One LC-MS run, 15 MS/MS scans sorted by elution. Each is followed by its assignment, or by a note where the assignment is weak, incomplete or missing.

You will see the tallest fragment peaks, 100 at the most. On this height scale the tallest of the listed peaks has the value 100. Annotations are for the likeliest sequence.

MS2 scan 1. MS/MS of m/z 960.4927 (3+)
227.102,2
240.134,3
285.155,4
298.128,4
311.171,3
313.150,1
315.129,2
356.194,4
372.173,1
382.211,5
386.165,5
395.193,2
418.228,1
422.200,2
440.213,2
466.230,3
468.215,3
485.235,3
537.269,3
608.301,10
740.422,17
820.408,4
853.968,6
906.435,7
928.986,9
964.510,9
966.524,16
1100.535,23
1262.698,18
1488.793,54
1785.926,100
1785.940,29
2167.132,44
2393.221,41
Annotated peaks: none
Candidates: no peptide assigned

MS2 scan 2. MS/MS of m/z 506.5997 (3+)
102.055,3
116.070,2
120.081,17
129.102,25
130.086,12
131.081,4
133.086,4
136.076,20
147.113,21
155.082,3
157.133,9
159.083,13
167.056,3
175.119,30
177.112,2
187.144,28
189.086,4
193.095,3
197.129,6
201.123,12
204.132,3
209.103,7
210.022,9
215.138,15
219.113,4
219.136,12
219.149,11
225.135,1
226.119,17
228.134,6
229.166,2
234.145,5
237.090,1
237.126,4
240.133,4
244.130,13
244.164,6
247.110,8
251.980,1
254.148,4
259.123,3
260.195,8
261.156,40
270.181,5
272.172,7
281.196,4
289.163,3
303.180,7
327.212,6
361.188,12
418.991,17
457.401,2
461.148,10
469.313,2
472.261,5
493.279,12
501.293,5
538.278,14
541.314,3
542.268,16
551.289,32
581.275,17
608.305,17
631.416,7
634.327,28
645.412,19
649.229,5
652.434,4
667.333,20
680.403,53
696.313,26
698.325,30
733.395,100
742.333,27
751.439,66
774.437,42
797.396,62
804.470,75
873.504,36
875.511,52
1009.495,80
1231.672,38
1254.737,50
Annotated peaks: y1 at 175.119; y2 at 303.180; y5 at 645.412; y6 at 774.437; y7 at 873.504; y11++ at 667.333; b11++ at 608.305; y8-NH3++ at 493.279; b3-H2O at 254.148; a2 at 157.133; a3 at 244.164; Imm-E at 102.055
Candidates:
1. LASEDEVEKLTQR (low, 50%)
2. other (low, 50%)

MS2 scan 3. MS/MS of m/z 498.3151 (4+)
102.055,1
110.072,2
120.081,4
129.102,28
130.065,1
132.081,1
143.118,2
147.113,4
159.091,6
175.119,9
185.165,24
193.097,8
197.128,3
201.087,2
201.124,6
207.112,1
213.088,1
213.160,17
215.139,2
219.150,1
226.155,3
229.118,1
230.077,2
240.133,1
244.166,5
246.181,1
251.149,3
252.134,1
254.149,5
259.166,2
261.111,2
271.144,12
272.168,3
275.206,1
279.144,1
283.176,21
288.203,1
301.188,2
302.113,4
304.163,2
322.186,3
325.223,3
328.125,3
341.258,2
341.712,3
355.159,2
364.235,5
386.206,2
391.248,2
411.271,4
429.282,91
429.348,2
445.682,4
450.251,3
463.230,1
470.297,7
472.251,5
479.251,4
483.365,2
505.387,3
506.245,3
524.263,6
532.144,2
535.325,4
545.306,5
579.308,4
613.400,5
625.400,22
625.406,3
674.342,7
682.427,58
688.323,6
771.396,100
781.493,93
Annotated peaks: y1 at 147.113; y2 at 244.166; y6 at 613.400; b2 at 229.118; b4 at 470.297; y1-H2O at 129.102; y2-H2O at 226.155; a2 at 201.124; Imm-E at 102.055
Candidates:
1. DLKIVAEVKPGKVAGLKPK (low, 45%)
2. other (low, 55%)

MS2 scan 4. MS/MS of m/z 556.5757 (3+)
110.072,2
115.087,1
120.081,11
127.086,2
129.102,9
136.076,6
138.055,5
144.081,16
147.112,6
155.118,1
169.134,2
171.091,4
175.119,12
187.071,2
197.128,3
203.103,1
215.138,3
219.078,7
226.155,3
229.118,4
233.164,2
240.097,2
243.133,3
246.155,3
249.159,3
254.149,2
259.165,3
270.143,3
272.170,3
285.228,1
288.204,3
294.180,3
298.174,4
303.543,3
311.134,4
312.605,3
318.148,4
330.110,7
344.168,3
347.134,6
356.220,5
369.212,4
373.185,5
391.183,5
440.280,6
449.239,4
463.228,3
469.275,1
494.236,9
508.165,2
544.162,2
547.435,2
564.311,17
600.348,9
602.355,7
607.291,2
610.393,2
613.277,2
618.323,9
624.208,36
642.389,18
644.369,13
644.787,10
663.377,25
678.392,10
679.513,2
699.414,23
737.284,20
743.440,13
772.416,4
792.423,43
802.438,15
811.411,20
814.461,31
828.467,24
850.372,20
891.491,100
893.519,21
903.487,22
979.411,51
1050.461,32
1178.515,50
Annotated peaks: none
Candidates: not identified

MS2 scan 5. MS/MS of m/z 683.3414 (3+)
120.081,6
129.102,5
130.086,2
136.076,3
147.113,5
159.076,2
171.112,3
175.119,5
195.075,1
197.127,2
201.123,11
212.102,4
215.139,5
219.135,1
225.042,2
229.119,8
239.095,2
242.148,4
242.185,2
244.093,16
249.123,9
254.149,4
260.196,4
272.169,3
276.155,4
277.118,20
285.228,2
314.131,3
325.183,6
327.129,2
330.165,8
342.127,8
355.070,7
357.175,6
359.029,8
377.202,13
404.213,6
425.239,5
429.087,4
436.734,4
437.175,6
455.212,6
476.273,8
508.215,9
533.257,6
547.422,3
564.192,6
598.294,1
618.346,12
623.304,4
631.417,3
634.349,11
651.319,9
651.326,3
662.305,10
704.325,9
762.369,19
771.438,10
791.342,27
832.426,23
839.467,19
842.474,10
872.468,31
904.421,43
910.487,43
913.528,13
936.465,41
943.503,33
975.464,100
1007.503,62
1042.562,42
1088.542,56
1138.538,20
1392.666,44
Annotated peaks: none
Candidates: not identified

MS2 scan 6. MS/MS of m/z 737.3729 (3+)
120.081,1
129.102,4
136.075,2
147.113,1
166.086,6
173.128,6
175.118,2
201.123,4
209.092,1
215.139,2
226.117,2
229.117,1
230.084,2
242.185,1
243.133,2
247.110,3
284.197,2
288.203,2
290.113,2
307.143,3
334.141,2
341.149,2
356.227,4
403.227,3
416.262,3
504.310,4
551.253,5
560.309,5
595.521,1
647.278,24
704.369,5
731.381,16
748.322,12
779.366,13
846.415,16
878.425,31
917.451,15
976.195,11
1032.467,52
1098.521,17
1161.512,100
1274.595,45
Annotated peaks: none
Candidates: none found
Seems to contain ions of: SIIEDADWEQLR (2+, m/z 737.86): y1 at 175.118; b2 at 201.123; y2 at 288.203; y3 at 416.262; y5 at 731.381; y6 at 846.415; y7 at 917.451; y9 at 1161.512; y10 at 1274.595

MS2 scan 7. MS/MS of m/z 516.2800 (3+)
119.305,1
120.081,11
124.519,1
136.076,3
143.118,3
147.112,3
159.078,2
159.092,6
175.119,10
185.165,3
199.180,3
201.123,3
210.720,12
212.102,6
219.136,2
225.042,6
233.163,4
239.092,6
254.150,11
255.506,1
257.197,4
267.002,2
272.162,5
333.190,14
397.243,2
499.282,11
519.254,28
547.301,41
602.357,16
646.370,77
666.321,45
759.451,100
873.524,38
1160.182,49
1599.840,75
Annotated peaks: y1 at 147.112; y2 at 333.190; y4 at 519.254; y5 at 666.321; b2 at 212.102; Imm-F at 120.081; Imm-W at 159.092
Candidates:
1. NPLKSDLLFGEWK (high, 90%)
Chemical formula: C73H111N17O20; Calculated mass: 1545.8191 Da; Mass error: -0.6 ppm; Matched intensity: 18%; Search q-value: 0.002; Organism: Chlamydomonas reinhardtii; Order taken from the database: N1-P2, L3-L8, G10-E11

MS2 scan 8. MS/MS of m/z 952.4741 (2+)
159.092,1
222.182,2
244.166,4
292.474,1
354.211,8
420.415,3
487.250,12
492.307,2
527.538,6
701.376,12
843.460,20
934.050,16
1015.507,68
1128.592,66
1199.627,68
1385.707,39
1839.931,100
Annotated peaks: y2 at 244.166; y4 at 487.250; b10 at 1015.507; y3-H2O at 354.211
Candidates:
1. [Acetyl]-AATGGVQFLQSSVEDQPK (very low, 35%)
2. other (moderate, 65%)

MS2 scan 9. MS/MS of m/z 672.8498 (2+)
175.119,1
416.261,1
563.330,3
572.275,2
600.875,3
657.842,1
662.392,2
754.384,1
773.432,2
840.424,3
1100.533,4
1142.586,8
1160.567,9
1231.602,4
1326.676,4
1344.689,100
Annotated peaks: none
Candidates: none found

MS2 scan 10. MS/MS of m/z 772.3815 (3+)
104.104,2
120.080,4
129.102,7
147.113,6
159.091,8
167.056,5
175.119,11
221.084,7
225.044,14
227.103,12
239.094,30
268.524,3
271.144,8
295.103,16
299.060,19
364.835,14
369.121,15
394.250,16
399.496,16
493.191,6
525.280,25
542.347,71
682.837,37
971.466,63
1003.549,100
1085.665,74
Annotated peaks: none
Candidates: unknown

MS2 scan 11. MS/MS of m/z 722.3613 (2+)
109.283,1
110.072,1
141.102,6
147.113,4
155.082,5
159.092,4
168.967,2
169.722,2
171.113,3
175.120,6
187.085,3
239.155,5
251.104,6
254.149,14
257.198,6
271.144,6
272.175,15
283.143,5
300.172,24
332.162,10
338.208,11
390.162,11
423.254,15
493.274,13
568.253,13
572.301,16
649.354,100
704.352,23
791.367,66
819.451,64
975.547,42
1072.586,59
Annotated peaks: none
Candidates: no peptide assigned

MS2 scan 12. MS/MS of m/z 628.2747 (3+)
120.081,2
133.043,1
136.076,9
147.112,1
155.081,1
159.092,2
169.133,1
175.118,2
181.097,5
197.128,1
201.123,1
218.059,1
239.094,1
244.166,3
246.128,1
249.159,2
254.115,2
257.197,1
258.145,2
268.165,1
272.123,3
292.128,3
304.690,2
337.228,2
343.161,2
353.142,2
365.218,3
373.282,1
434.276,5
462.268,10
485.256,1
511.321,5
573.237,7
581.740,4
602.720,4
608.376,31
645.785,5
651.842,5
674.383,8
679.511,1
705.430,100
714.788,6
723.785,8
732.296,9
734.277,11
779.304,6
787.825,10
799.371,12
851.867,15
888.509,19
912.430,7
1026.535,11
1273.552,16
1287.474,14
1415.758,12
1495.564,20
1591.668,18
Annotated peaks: none
Candidates: not identified

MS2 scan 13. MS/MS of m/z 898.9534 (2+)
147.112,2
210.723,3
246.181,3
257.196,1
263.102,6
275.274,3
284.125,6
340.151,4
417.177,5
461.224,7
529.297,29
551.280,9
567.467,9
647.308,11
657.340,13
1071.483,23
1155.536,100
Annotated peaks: none
Candidates: unidentified

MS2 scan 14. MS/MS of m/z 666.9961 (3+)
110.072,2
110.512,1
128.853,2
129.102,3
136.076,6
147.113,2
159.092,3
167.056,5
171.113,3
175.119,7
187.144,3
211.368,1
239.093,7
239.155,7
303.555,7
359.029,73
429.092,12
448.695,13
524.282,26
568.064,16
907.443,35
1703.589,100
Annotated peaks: none
Candidates: none found

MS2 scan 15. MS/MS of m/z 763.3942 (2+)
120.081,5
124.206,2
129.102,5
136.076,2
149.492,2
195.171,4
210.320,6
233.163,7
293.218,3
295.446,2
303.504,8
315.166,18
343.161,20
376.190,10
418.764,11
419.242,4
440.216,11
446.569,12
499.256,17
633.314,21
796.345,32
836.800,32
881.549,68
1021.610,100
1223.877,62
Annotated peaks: none
Candidates: none found

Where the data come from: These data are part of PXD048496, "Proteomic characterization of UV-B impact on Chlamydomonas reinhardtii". Organism: Chlamydomonas reinhardtii. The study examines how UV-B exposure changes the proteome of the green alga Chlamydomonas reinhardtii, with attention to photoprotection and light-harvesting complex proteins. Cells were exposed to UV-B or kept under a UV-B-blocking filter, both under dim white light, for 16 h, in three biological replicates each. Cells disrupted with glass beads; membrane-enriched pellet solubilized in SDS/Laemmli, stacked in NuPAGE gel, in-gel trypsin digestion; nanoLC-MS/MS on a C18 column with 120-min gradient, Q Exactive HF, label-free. The sample: material: cells, membrane-enriched pellet; treatment: control (UV-B blocked); time: 16 h; medium: High Salt Medium. enzyme=trypsin. The measurements were made on Q Exactive HF.